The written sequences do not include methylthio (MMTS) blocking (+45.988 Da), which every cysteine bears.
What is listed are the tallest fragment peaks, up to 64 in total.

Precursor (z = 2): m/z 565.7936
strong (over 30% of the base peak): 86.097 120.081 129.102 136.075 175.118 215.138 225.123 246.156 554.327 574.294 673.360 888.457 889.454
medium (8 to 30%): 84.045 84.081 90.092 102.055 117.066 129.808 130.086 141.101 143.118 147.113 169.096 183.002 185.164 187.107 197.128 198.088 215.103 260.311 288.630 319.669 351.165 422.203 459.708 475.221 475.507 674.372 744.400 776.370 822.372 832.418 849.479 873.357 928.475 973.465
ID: ELGSAVVNDAR
Certainty: 0.99
Close rivals: n/a
Modifications: none
Formula: C46H79N15O18
Theoretical neutral mass: 1129.5728 Da
Precursor mass error: -0.1 ppm
Bond coverage: 7 of 10
From protein: Uncharacterized protein LOC103514623 (LOC103514623, A0A3Q0J9F2)
Order taken from the database: E1-L2, G3-S4, N8-D9
Fragment annotation: 84.05 [imm(E-H2O)], 86.10 [imm(L/I)], 102.06 [a1], 175.12 [y1], 215.14 [a2], 225.12 [b2-H2O], 246.16 [y2], 475.22 [y4], 574.29 [y5], 673.36 [y6], 744.40 [y7], 888.46 [y9]

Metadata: Species sampled: Diaphorina citri. The enzyme used for digestion was trypsin. These spectra were measured on Q Exactive.